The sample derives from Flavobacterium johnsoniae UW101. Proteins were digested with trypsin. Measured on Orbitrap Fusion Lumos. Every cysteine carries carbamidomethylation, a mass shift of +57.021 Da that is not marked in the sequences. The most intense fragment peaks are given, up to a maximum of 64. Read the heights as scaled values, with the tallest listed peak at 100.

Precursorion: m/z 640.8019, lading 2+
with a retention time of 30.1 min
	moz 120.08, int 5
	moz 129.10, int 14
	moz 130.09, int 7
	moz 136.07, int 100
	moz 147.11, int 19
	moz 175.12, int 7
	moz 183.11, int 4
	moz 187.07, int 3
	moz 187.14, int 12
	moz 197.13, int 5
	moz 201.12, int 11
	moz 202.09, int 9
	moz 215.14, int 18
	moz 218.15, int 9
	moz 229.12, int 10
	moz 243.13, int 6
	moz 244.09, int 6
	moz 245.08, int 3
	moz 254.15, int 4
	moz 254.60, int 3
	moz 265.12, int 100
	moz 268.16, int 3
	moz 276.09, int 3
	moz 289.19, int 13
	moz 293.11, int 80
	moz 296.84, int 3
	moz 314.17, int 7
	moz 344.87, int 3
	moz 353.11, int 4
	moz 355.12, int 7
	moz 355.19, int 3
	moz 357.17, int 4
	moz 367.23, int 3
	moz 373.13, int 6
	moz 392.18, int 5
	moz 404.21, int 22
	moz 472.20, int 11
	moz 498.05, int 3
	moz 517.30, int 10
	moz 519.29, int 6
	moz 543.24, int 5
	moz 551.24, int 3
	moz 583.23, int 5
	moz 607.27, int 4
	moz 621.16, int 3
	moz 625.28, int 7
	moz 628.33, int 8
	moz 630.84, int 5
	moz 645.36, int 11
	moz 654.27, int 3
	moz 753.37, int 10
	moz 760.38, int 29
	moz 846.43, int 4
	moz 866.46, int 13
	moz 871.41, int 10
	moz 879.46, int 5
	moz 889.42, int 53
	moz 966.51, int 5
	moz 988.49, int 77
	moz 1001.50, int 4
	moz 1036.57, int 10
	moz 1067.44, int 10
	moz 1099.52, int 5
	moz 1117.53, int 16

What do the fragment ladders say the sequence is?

From precursor m/z 640.8019 and charge 2+, the neutral mass comes to 1279.589 Da.

y ladder, read from the C-terminal end, beginning with water plus a proton (19.018):
y1 147.11: +128.09 = K
y2 218.15: +71.04 = A
y3 289.19: +71.04 = A
y4 404.21: +115.02 = D
y5 517.30: +113.09 = L/I
y6 645.36: +128.06 = Q
y7 760.38: +115.02 = D
y8 889.42: +129.04 = E
y9 988.49: +99.07 = V
y10 1117.53: +129.04 = E
Subtracting the last y ion from MH+: 163.07 = Y

b series read N-terminus first; origin at a proton (1.007):
b2 293.11: +292.10 = a gap that could be E + Y
b3 392.18: +99.07 = V

The matched sequence, YEVEDQIDAAK, has a theoretical mass of 1279.593 Da. Note that the steps do not separate L from I.

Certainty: confident
Labelled peaks: 129.10 y1-H2O, 130.09 y1-NH3, 136.07 Imm-Y, 147.11 y1, 187.07 int DA, 201.12 y2-NH3, 218.15 y2, 229.12 int EV, 244.09 int DQ, 245.08 int ED, 265.12 a2, 289.19 y3, 293.11 b2, 355.12 int EDQ-H2O, 357.17 int DQI, 373.13 int EDQ, 392.18 b3, 404.21 y4, 472.20 int VEDQ, 517.30 y5, 628.33 y6-NH3, 645.36 y6, 760.38 y7, 871.41 y8-H2O, 889.42 y8, 988.49 y9, 1099.52 y10-H2O, 1117.53 y10
Another precursor seems to contribute: ELAVLKEDYAK [z=2] - 243.13 b2, 314.17 b3, 625.28 y5, 753.37 y6, 866.46 y7, 1036.57 y9